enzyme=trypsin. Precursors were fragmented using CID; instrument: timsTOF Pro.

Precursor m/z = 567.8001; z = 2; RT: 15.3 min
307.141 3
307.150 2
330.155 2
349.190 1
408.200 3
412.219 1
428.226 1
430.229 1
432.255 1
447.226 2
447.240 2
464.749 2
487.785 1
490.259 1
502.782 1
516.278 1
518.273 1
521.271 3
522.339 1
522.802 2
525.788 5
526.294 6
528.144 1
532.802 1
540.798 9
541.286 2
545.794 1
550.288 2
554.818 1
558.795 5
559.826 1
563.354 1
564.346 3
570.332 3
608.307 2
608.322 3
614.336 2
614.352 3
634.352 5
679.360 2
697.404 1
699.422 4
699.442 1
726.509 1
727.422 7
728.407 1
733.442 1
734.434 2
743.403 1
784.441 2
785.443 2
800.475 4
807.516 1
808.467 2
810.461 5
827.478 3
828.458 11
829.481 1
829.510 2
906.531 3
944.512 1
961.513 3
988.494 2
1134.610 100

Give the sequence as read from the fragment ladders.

The precursor ion at m/z 567.8001 carries charge 2+, so its neutral mass is 1133.586 Da.

From the C-terminus, the y series, with water plus one proton (19.018) as its origin:
y2 307.141: +288.123 = a gap that may be C(+57.02) + K (this step gives no order)
y4 521.271: +214.130 = a gap that may be L/I + T (this step gives no order)
y5 608.307: +87.036 = S
The gap from the last y ion to the whole peptide (MH+) is 526.29, which corresponds to a gap (residues unknown)

Beginning at a proton (1.007), read the b ions from the N-terminus:
b? 428.226: +427.219 = a gap (residues unknown)
b? 614.336: +186.110 = a gap that may be S + V (this step gives no order)
b? 727.422: +113.086 = L/I
b? 828.458: +101.036 = T
b? 988.494: +160.036 = C(+57.02)
From the last b ion up to MH+ less water: 128.09 = K

Given the precursor mass, the b ion at 428.226 and the y ion at 608.307 break bonds that are 99.07 apart: V

Reading, N- to C-terminus: {427.219}VSLTC[Carbamidomethyl]K (unresolved stretches are given as masses). Mass does not tell L from I, so L stands for either.

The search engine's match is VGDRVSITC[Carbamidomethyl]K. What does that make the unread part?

427.219 Da is VGDR, whose residues add up to 427.218.
Peptide mass: 1133.586 Da (calculated).

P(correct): 99%
Fragment matches: 828.458 b8; 727.422 b7; 558.795 prec-18^2; 810.461 b8-18; 521.271 y4; 307.141 y2; 614.336 b6; 608.307 y5; 988.494 b9; 428.226 b4; 518.273 y9^2